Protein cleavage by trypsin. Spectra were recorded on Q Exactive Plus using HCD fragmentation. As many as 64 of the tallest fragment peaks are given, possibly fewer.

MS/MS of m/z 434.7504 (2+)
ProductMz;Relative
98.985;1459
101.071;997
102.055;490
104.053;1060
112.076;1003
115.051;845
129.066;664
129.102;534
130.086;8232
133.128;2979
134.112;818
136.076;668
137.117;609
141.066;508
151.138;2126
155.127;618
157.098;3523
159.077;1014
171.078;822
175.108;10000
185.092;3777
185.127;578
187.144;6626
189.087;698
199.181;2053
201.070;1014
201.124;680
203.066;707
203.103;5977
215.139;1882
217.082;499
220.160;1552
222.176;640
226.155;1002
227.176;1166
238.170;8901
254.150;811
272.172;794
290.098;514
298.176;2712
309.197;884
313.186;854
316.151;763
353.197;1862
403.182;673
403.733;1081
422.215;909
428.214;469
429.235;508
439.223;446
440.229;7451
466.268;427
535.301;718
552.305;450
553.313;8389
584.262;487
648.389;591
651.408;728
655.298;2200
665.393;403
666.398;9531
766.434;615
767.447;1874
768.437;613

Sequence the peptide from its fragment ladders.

The uncharged mass of the precursor at m/z 434.7504 (2+) is 867.486 Da.

The y ladder begins at 19.018 (water plus a proton) and is read from the C-terminus:
y1 151.138: +132.120 = K(+4.03)
y2 238.170: +87.032 = S
y3 353.197: +115.027 = D
y4 440.229: +87.032 = S
y5 553.313: +113.084 = L/I
y6 666.398: +113.085 = L/I
y7 767.447: +101.049 = T
Going from the last y ion to the whole peptide (MH+): 101.05 = T

The spectrum matches TTLISDSK(+4), whose calculated mass is 867.485 Da. Note that the steps do not separate L from I.

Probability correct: 0.99
Ion assignments:
a2 175.108
y6 666.398
y2 238.170
y5 553.313
y4 440.229
internal-TL-CO 187.144
b2 203.103
b2-H2O 185.092
y1-H2O 133.128
b3-H2O 298.176
y1 151.138
internal-LI-CO 199.181
internal-TL 215.139
y7 767.447
y3 353.197
y2-H2O 220.160
internal-LI 227.176
y4-H2O 422.215
y1-NH3 134.112
internal-ISD 316.151
y5-H2O 535.301
internal-SD 203.066
internal-IS 201.124
internal-ISDS 403.182
y6-H2O 648.389
internal-SDS 290.098
internal-LISD 429.235